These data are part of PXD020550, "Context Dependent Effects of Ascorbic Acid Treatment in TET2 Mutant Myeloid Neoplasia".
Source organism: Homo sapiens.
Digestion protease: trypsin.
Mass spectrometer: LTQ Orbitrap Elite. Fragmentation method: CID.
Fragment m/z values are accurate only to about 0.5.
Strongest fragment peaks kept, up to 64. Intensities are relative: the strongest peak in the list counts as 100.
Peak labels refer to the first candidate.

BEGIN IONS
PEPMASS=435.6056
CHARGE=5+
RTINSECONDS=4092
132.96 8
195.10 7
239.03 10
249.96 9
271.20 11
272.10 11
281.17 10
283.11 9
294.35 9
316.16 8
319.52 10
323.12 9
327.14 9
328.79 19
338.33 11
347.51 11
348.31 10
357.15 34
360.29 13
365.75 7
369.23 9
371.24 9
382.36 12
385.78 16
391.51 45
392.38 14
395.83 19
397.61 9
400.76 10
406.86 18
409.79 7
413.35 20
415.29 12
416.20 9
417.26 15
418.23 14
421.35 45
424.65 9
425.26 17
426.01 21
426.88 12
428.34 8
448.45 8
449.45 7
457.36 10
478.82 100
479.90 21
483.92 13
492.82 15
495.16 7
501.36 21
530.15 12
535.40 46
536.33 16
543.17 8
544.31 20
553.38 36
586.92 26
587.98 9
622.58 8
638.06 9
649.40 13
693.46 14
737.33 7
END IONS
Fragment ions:
y7^2: 421.35
y8^2 +D: 478.82
y9^2 +L: 535.40
y10^2 +C: 586.92
y10^3: 391.51
y11^2 +A: 622.58
b11^2: 553.38
Sequence: EGRPFSGVTACLDFCAHAHR (prob. 60%)